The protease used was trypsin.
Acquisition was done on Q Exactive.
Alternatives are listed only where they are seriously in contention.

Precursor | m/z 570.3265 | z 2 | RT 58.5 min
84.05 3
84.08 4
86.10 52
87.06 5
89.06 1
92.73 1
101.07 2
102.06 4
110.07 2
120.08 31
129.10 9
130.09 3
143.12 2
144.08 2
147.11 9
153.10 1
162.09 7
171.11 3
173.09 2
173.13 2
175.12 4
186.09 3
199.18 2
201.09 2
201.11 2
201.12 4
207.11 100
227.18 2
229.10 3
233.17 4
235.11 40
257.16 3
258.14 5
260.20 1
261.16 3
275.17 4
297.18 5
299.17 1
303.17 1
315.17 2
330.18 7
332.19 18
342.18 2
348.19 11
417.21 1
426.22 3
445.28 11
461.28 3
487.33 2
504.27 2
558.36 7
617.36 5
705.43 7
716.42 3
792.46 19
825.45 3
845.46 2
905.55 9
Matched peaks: 147.11 (y1 +K), 275.17 (y2 +Q), 332.19 (y3 +G), 445.28 (y4 +L), 558.36 (y5 +L), 705.43 (y6 +F), 792.46 (y7 +S), 905.55 (y8 +L), 235.11 (b2 +SF), 348.19 (b3 +L), 129.10 (y1-18), 130.09 (y1-17), 257.16 (y2-18), 258.14 (y2-17), 315.17 (y3-17), 330.18 (b3-18), 417.21 (b4-18), 207.11 (a2), 143.12 (int. LG-28), 171.11 (int. LG), 173.13 (int. LS-28), 186.09 (int. GQ), 199.18 (int. LL-28), 201.12 (int. LS), 227.18 (int. LL), 233.17 (int. FL-28), 261.16 (int. FL), 299.17 (int. LGQ), 461.28 (int. LSFL), 84.05 (Imm-Q-17), 84.08 (Imm-K-17), 86.10 (Imm-L/I), 101.07 (Imm-Q), 120.08 (Imm-F)
Peptide: SFLSFLLGQK (99%)
Modified residues: none; Error: -0.2 ppm; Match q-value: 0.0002; Observed mass: 1138.638 Da; Order not fixed by the main ion series: S1-F2